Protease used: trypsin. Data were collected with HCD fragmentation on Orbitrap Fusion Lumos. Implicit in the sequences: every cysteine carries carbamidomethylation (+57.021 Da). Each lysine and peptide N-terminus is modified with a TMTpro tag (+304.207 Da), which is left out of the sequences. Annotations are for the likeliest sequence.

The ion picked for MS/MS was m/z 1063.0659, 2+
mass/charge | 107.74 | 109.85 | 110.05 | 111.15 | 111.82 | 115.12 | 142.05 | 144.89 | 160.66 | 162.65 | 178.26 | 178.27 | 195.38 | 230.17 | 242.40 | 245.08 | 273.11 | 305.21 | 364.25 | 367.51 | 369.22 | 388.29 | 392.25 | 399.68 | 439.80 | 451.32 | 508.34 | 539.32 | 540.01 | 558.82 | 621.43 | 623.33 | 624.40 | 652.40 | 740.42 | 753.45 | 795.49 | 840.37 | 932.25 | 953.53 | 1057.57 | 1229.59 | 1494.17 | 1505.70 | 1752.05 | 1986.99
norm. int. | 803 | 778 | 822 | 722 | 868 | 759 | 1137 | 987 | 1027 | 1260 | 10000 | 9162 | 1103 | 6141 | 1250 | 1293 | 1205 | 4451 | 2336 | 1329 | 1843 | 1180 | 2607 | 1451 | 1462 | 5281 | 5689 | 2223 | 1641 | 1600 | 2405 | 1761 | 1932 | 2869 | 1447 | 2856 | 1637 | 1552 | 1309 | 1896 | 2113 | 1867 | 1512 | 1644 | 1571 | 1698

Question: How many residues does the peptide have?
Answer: Number of residues: 13.

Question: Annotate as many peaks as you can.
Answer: 451.32: y1 +K | 508.34: y2 +G | 621.43: y3 +L | 1057.57: y6 +CFE | 392.25: b1 +S | 539.32: b2 +F | 652.40: b3 +L | 753.45: b4 +T | 953.53: b6 +AE | 364.25: a1 | 624.40: a3 | 305.21: tag ion

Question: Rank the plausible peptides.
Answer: SFLTAEDCFELGK (0.99)

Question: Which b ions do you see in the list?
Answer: b1, b2, b3, b4 and b6.

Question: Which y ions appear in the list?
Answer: y1, y2, y3 and y6.

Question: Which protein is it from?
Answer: Prolyl 4-hydroxylase subunit alpha-1 (P4ha1, Q60715), residues 160 to 172.